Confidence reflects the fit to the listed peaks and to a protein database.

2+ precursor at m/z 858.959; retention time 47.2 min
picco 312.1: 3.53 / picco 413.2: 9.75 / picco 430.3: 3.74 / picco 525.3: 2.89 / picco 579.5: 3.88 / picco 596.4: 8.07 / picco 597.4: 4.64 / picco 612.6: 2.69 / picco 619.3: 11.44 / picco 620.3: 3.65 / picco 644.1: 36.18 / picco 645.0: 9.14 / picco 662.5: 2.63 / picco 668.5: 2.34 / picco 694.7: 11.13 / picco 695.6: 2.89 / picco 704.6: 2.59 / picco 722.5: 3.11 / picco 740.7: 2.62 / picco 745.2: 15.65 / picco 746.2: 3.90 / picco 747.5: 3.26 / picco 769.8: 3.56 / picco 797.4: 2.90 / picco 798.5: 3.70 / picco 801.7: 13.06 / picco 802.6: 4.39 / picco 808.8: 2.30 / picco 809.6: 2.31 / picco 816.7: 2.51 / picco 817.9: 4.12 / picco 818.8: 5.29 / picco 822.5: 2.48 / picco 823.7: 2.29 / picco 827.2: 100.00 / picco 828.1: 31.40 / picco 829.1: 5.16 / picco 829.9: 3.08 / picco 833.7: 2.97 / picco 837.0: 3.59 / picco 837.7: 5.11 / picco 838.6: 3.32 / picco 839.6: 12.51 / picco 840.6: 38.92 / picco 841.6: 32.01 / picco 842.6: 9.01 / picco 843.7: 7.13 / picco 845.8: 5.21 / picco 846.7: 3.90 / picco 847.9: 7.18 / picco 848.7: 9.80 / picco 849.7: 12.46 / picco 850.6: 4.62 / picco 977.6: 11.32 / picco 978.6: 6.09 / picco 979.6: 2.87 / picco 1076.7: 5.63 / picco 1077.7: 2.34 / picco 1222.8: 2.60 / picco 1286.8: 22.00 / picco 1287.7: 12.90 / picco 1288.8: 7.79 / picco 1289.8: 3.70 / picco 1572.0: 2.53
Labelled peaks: [(619.3, "y5"), (747.5, "y6"), (848.7, "y7"), (977.6, "y8"), (1076.7, "y9"), (1286.8, "y11"), (644.1, "y11++"), (694.7, "y12++"), (745.2, "y13++"), (801.7, "y14++"), (312.1, "b3-H2O"), (413.2, "b4-H2O"), (722.5, "b7-H2O"), (620.3, "y5 isotope"), (978.6, "y8 isotope"), (1077.7, "y9 isotope"), (1287.7, "y11 isotope")]
Sequences that fit:
* DITTPLVETKPM(+15.99)VEK (very strong)
Modifications: oxidation on M12 | Chemical formula: C75H129N17O26S | Monoisotopic mass: 1715.9015 Da | Bonds covered: 9 of 14 | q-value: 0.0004

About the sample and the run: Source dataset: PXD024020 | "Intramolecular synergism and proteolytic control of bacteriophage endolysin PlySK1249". Species in the dataset: Streptococcus agalactiae FSL S3-026 and Streptococcus dysgalactiae subsp. equisimilis SK1249. Protease for the digest: trypsin. Fragment m/z values are accurate only to about 0.5.